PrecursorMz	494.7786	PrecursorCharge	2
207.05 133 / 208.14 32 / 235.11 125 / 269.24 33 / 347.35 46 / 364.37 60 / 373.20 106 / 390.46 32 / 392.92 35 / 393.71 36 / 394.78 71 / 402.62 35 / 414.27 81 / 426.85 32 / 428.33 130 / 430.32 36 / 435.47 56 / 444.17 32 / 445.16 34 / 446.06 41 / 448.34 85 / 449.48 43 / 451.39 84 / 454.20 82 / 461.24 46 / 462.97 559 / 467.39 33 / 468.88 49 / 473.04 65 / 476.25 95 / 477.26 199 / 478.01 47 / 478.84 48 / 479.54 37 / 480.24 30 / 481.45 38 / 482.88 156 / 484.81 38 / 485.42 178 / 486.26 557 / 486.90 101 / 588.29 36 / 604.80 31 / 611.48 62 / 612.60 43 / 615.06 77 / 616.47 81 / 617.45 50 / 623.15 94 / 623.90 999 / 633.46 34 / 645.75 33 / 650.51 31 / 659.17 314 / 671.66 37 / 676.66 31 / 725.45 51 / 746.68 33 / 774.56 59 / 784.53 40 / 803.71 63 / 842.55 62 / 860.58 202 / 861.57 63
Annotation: 373.20 (y(3)) | 633.46 (y(5)) | 860.58 (y(8)) | 616.47 (b(6)) | 485.42 (b(5)-H2O) | 861.57 (y(8) iso1)
Proposed peptides:
- KGGIM(ox)LPEK, 99%
PTMs: oxidation on M5
Molecular formula: C43H77N11O13S
Monoisotopic mass: 987.5423 Da
Error: +0.3 ppm
Bond coverage: 3 of 8
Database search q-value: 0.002
Observed mass: 987.543 Da
Peptide ends: one end was not made by the enzyme

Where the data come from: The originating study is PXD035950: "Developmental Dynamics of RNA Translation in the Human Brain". The sample originates from Homo sapiens. The sample: material: neurons. Digestion of the proteins employed trypsin. For these measurements the instrument was LTQ Orbitrap Velos and fragmentation was done by CID. Fragment tolerance: 0.5 m/z.